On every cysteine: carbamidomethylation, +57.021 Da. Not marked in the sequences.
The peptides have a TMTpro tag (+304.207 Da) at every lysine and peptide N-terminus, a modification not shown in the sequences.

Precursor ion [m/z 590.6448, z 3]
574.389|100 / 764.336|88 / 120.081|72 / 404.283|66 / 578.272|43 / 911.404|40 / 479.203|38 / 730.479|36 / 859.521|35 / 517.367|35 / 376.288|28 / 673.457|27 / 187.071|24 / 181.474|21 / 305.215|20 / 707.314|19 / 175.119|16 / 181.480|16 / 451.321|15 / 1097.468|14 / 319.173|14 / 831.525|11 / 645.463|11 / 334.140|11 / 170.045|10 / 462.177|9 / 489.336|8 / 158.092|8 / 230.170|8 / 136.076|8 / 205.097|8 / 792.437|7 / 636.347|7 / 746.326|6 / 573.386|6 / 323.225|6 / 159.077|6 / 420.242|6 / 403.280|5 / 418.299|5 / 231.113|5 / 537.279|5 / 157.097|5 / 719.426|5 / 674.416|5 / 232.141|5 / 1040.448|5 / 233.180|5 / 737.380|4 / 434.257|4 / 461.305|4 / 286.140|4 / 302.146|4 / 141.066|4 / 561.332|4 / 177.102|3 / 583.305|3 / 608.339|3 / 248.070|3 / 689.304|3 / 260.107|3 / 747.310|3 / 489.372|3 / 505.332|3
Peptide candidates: {"VIGVGEFGEVCSGR": "99%"}
Elemental formula: C70[13C]7H125N19[15N]2O24S
Theoretical neutral mass: 1768.9103 Da
Cleavages seen: 13 of 13
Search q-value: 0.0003
Precursor neutral mass: 1768.913 Da
Labelled peaks:
* 120.081 = immonium F
* 157.097 = internal GV
* 158.092 = y1-NH3
* 159.077 = internal GE-CO
* 175.119 = y1
* 177.102 = internal FG-CO
* 187.071 = internal GE
* 205.097 = internal FG
* 232.141 = y2
* 248.070 = internal CS
* 260.107 = internal VC
* 286.140 = internal VGE
* 302.146 = y3-NH3
* 305.215 = intact tag
* 319.173 = y3
* 334.140 = internal GEF
* 376.288 = a1
* 404.283 = b1
* 462.177 = y4-NH3
* 479.203 = y4
* 489.372 = a2
* 517.367 = b2
* 574.389 = b3
* 578.272 = y5
* 645.463 = a4
* 673.457 = b4
* 689.304 = y6-H2O
* 707.314 = y6
* 730.479 = b5
* 746.326 = y7-H2O
* 747.310 = y7-NH3
* 764.336 = y7
* 831.525 = a6
* 859.521 = b6
* 911.404 = y8
* 1040.448 = y9
* 1097.468 = y10

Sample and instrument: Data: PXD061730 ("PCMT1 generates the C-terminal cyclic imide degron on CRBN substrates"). Species in the dataset: Homo sapiens and Mus musculus. Sample details: run type: fraction series; material: hippocampus; tmt channels: wild type and Crbn knockout mice (4 each); fraction: 7. Protein cleavage by trypsin. The measurements used Orbitrap Eclipse as the mass spectrometer and HCD for fragmentation.